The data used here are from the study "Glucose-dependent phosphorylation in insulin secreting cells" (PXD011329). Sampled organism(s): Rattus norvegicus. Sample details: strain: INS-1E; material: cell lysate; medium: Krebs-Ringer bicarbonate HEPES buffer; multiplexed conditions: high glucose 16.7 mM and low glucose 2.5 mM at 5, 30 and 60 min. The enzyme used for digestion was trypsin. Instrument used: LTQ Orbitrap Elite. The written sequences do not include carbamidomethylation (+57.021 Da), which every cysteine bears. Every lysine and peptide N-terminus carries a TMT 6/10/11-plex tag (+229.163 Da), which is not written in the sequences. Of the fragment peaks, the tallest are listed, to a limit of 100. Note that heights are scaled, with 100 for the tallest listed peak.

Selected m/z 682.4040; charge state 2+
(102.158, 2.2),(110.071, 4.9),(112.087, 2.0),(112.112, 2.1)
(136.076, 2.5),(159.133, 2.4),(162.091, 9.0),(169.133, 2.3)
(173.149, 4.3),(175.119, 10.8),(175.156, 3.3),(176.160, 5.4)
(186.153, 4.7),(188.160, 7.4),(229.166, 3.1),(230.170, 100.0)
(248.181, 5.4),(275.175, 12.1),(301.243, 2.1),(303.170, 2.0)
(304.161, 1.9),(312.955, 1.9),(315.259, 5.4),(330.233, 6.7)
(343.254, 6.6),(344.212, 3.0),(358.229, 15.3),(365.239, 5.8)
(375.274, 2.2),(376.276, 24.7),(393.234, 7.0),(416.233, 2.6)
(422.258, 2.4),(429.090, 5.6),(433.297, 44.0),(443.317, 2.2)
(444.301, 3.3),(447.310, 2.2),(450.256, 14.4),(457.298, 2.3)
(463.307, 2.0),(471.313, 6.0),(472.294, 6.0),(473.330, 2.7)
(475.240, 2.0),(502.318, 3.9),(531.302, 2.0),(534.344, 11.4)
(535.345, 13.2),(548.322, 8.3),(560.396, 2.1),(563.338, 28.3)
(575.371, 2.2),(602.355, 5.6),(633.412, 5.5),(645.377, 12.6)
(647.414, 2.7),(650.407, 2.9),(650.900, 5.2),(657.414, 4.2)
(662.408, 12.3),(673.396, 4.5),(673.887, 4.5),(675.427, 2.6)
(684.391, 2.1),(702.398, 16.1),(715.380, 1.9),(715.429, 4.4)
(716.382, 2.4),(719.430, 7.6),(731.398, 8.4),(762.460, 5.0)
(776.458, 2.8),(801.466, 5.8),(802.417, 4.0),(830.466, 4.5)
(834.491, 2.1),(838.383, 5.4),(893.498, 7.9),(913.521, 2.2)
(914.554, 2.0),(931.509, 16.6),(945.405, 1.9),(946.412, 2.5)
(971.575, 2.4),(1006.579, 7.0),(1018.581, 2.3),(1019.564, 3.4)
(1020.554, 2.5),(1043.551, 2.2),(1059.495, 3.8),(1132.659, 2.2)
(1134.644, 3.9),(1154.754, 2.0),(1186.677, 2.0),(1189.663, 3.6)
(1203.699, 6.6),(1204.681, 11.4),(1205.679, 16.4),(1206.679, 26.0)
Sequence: QLMEVTGK [99%]
Mods: only the fixed ones
Molecular formula: C54[13C]8H108N12[15N]2O17S
Precursor mass error: -0.9 ppm
Matched intensity: 40%
Backbone bonds with an ion: 7 of 7
Source protein: Ubiquitin-associated protein 2 (Ubap2, A0A0G2JYI7)
Location: 77-84
Organism: Rattus norvegicus
Observed mass: 1362.793 Da
Annotated peaks:
* 376.28 = y1 +K
* 433.30 = y2 +G
* 534.34 = y3 +T
* 633.41 = y4 +V
* 762.46 = y5 +E
* 893.50 = y6 +M
* 1006.58 = y7 +L
* 358.23 = b1 +Q
* 471.31 = b2 +L
* 602.36 = b3 +M
* 731.40 = b4 +E
* 830.47 = b5 +V
* 931.51 = b6 +T
* 330.23 = a1
* 443.32 = a2
* 673.40 = precursor-H2O++
* 673.89 = precursor-NH3++
* 230.17 = intact tag